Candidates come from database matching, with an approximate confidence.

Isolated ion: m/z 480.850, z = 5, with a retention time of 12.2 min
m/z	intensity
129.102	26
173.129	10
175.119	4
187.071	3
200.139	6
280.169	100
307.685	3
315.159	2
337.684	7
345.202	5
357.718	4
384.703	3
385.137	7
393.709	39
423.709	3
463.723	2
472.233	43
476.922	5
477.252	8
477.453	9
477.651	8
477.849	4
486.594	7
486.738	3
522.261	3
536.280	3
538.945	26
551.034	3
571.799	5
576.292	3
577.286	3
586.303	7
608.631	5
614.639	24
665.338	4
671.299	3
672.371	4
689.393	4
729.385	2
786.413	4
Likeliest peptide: SIRKEGDGEAKSAKPGDDVRER
Conf.: 99%
Modified residues: none | Elemental formula: C97H166N34O37 | Theoretical neutral mass: 2399.2153 Da | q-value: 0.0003 | Protein's organism: Homo sapiens | Residues whose order the peaks leave open: S1-E5, G8-E9, G16-D17, V19-E21
Fragment matches: y(4)^2+ (280.17), y(8)^2+ (472.23), b(7)^2+ (393.71), y(15)^3+ (538.95), b(18)^3+ (614.64), a(2) (173.13), parent-18^5+ isotope (477.45), parent-18^5+ (477.25), parent-18^5+ 2nd isotope (477.65), y(5)^2+ (337.68), b(11)^2+ (586.30), b(14)^3+ (486.59), int(PGDD) (385.14), int(AK) (200.14), y(13)^3+ (476.92), y(10)^2+ (571.80), parent-18^5+ 3rd isotope (477.85), b(7) (786.41), y(1) (175.12), b(13)^2+ (665.34), b(7)-18^2+ (384.70), b(9)^2+ (486.74), y(9)^2+ (536.28), b(5)^2+ (307.69), y(16)^3+ (577.29), b(17)^3+ (576.29), y(7)^2+ (423.71), b(10)^2+ (522.26), int(EG) (187.07), y(8)-17^2+ (463.72), y(8)^3+ (315.16), b(14)^2+ (729.39)

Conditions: Origin (species): Homo sapiens. The protein sample was treated with chymotrypsin for digestion. Acquisition details: instrument Q Exactive Plus, fragmentation HCD.